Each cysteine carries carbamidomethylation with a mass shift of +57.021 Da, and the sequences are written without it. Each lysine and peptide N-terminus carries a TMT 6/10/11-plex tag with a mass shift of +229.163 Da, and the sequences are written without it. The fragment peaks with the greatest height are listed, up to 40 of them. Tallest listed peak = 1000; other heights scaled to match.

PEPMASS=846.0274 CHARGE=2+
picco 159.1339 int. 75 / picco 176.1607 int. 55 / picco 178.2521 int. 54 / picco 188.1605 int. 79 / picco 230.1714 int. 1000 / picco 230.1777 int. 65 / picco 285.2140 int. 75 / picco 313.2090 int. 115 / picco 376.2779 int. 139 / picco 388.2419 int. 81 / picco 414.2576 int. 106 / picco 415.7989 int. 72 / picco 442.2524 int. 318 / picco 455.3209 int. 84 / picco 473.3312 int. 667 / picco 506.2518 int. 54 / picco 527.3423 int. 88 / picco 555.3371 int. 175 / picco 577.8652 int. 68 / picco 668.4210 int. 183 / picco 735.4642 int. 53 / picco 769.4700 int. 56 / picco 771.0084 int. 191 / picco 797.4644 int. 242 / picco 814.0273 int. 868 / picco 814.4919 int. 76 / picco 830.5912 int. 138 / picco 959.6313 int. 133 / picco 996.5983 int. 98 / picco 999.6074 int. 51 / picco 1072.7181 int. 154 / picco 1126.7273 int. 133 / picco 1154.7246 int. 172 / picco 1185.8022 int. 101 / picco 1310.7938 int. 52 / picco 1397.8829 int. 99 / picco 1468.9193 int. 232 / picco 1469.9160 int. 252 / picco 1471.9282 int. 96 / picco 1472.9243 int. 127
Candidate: M[Oxidation]EILEKPK
Conf.: near certain
PTMs: oxidation on M1; Theoretical neutral mass: 1690.0308 Da; Precursor error: +5.6 ppm; Share of listed intensity explained: 64%; Cleavages seen: 6 of 7; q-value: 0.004; Organism: Desulfitobacterium hafniense; Stretches of unproven order: M1-E2
Peaks accounted for: 230.1714 = tag ion; 376.2779 = y1; 442.2524 = b2-CH4SO; 455.3209 = y2-H2O; 473.3312 = y2; 506.2518 = b2; 555.3371 = b3-CH4SO; 668.4210 = b4-CH4SO; 797.4644 = b5-CH4SO; 814.0273 = prec-CH4SO++; 830.5912 = y3; 959.6313 = y4; 1072.7181 = y5; 1154.7246 = b6-CH4SO; 1185.8022 = y6

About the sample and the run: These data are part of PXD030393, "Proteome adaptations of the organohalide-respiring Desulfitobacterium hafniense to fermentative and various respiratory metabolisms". Derived from Desulfitobacterium hafniense DCB-2. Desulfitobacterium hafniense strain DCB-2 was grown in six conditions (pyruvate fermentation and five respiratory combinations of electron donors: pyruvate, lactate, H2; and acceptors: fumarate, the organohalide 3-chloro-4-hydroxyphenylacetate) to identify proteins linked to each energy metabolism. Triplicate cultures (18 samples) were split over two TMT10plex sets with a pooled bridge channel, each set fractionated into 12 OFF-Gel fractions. Experimental condition: strain: DCB-2; material: cells; extract: OFF-Gel peptide fraction; fraction: 07. enzyme=trypsin. Recorded with HCD fragmentation (instrument: Orbitrap Fusion Lumos).